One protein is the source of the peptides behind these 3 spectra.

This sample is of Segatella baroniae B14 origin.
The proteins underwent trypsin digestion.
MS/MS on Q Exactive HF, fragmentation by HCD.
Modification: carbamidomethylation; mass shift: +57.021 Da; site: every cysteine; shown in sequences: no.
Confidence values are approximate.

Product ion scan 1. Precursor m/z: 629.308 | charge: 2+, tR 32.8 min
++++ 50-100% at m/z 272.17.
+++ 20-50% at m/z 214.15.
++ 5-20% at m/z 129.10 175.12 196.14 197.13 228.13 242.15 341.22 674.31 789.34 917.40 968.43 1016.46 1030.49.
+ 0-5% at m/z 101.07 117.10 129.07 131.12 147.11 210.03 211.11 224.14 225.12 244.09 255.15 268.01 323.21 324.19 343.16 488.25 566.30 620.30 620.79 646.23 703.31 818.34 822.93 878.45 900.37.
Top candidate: QIVQDGETDPR - confident
Labelled peaks: a1 at 101.07, y1 at 175.12, a2 at 214.15, b2-H2O at 224.14, b2-NH3 at 225.12, internal VQ at 228.13, b2 at 242.15, internal QD at 244.09, y2-NH3 at 255.15, y2 at 272.17, b3-H2O at 323.21, b3-NH3 at 324.19, b3 at 341.22, internal VQD at 343.16, y4 at 488.25, b5-H2O at 566.30, p-H2O^2+ at 620.30, p-NH3^2+ at 620.79, y6 at 674.31, y7 at 789.34, y8-NH3 at 900.37, y8 at 917.40, b9-H2O at 968.43, y9 at 1016.46

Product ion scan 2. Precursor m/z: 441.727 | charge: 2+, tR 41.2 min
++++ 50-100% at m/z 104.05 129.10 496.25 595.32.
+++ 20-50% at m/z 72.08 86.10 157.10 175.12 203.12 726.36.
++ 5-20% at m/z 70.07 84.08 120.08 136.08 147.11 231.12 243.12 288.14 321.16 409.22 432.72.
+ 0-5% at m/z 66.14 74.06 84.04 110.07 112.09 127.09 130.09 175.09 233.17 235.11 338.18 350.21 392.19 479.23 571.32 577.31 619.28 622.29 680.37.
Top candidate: GVMVSAYR - confident
Labelled peaks: imm. V at 72.08, imm. M at 104.05, imm. R-NH3 at 112.09, a2 at 129.10, imm. Y at 136.08, b2 at 157.10, y1 at 175.12, internal VM-CO at 203.12, internal VM at 231.12, internal AY at 235.11, b3 at 288.14, y2-NH3 at 321.16, y2 at 338.18, y3-NH3 at 392.19, y3 at 409.22, p-H2O^2+ at 432.72, y4-NH3 at 479.23, y4 at 496.25, y5-H2O at 577.31, y5 at 595.32, y6 at 726.36

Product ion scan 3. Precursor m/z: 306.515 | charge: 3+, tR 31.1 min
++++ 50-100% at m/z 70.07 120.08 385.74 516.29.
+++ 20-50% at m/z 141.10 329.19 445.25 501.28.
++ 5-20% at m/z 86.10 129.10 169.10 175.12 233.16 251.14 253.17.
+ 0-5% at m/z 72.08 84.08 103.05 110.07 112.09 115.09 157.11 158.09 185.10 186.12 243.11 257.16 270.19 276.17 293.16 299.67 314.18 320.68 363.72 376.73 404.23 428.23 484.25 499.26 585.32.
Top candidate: FIRPGATR - confident
Labelled peaks: imm. P at 70.07, imm. L/I at 86.10, imm. R-NH3 at 112.09, imm. F at 120.08, y1-H2O at 157.11, y1-NH3 at 158.09, y1 at 175.12, a2 at 233.16, y5^2+ at 251.14, internal IR at 270.19, y2 at 276.17, y6-NH3^2+ at 320.68, y6^2+ at 329.19, y7-H2O^2+ at 376.73, y7^2+ at 385.74, y4 at 404.23, y5-NH3 at 484.25, y5 at 501.28

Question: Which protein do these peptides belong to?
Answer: Putative xylanase (PBR_0286, D8DV07).

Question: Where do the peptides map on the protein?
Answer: FIRPGATR (413-420), QIVQDGETDPR (431-441), GVMVSAYR (442-449).

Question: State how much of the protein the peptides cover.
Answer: The peptides include 27 of the 516 residues of the protein (5%).